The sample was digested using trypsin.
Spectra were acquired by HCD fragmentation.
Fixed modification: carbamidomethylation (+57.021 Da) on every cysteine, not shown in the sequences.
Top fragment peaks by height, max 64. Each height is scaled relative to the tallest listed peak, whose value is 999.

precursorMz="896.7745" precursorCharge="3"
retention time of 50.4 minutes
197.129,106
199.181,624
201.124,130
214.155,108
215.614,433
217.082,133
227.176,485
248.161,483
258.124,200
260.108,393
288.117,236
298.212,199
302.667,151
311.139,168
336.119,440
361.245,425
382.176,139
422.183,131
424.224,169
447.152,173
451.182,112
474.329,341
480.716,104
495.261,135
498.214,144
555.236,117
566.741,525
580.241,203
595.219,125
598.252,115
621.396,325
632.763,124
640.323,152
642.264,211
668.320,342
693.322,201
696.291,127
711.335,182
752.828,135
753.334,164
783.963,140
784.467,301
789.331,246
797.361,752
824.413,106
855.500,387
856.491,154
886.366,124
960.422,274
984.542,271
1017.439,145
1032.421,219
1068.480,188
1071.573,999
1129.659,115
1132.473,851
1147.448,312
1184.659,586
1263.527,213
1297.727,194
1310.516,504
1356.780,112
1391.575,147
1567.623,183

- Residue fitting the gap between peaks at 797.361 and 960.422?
  They sit 163.061 apart, and that matches tyrosine (Y) (residue mass 163.063).

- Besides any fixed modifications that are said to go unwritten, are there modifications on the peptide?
  Yes: oxidation on M1.

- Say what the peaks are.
  y9+ (1071.573) | b10+ (1132.473) | b7+ (797.361) | y10+ (1184.659) | b10++ (566.741) | y2+ (248.161) | int. YGD (336.119) | y3+ (361.245) | int. MQ (260.108) | y7+ (855.500) | b6+ (668.320) | y4+ (474.329) | y5+ (621.396) | y6+ (784.467) | b8+ (960.422) | y8+ (984.542) | b10-CH4SO+ (1068.480) | int. YFL (424.224) | int. YF (311.139) | b13++ M+1 (753.334) | a6+ (640.323) | b12+ (1391.575) | b9+ (1017.439) | b4+ (498.214) | int. AYF (382.176) | int. AYFL (495.261) | b13++ (752.828) | int. SE (217.082) | int. IS (201.124) | b12++ (696.291) | b5+ (555.236) | int. SEAY (451.182) | b8++ (480.716)

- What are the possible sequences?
  1. M[Oxidation]VHNGIEYGDMQLISEAYFLLTK - secure, 99%
Further peaks fit a co-eluting peptide: LIAWYDNEFGYSCR, 2+, precursor 897.40. Ions: b2+ (227.176) | b3+ (298.212) | y3+ (422.183) | y5+ (642.264) | y6+ (789.331) | y8+ (1032.421) | y9+ (1147.448) | y10+ (1310.516) | y12+ (1567.623)